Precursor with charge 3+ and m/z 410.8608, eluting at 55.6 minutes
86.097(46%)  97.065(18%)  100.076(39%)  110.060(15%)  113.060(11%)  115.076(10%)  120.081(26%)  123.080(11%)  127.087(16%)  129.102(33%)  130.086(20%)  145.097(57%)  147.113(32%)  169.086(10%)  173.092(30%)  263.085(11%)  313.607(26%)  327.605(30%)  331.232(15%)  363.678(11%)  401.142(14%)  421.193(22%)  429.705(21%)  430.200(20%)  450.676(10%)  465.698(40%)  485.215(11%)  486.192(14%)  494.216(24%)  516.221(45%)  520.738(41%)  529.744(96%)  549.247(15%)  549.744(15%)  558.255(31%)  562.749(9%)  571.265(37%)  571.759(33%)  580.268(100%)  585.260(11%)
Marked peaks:
- 147.113: y1+
- 331.232: y3+
- 429.705: y7++
- 529.744: y9++
- 580.268: y10++
- 173.092: b2+
- 129.102: y1-H2O+
- 130.086: y1-NH3+
- 363.678: y6-H2O++
- 421.193: y7-NH3++
- 485.215: y8-H2O++
- 520.738: y9-H2O++
- 571.265: y10-H2O++
- 571.759: y10-NH3++
- 145.097: a2+
- 86.097: immonium L/I
- 120.081: immonium F
Peptide: ATAENEFVALK with a calcium ion in place of two protons (+37.947 Da); the site is not settled
Certainty: 90%
Runners-up: none in contention
Measured neutral mass: 1229.561 Da

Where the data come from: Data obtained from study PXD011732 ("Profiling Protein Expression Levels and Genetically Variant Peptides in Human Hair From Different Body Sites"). Origin (species): Homo sapiens. Protease for the digest: trypsin. MS2 spectra: HCD, acquired on Q Exactive.